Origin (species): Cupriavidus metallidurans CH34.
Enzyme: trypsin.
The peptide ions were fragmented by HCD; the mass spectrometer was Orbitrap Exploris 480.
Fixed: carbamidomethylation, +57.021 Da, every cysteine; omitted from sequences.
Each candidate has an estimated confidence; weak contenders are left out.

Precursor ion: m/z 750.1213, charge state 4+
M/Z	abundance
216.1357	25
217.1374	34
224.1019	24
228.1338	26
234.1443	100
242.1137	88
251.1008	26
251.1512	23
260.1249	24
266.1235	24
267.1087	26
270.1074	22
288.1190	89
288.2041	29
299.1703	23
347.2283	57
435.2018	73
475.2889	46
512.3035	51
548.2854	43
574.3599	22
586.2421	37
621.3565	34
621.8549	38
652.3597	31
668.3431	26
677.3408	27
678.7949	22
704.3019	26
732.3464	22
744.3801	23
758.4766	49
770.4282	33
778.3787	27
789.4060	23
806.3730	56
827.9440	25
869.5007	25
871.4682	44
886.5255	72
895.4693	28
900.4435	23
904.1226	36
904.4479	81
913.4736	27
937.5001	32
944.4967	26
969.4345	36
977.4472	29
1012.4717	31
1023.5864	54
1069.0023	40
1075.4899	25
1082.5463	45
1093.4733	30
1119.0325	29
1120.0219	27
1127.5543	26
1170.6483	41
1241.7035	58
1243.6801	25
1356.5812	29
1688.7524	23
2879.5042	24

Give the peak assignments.
234.1443 y2
288.1190 b3
435.2018 internal PAEH
886.5255 y8
1241.7035 y11
347.2283 y3
1023.5864 y9
512.3035 y9 2+
758.4766 y7
475.2889 y4
871.4682 y16 2+
548.2854 internal PAEHI
1170.6483 y10
621.8549 y11 2+ isotope
904.1226 y24 3+
621.3565 y11 2+
770.4282 y14 2+
1093.4733 b10
228.1338 internal NI
944.4967 y17-NH3 2+
251.1008 internal YS
704.3019 b7-H2O
267.1087 internal EH
1075.4899 b10-H2O
216.1357 y2-H2O
869.5007 y8-NH3
827.9440 y15 2+
266.1235 internal HQ
260.1249 a3
251.1512 internal HI
299.1703 internal ANI
574.3599 y5
270.1074 b3-H2O

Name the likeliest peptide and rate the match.
DATPAEHIEEYSDANIAFHQAIVQLSK
Posterior probability: 0.99

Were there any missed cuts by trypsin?
Zero missed sites.

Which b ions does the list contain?
b3 and b10.

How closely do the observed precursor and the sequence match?
The m/z calculates to 750.1202, so the error is +1.5 ppm.

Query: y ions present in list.
y2, y3, y4, y5, y7, y8, y9, y10, y11, y14, y15, y16 and y24.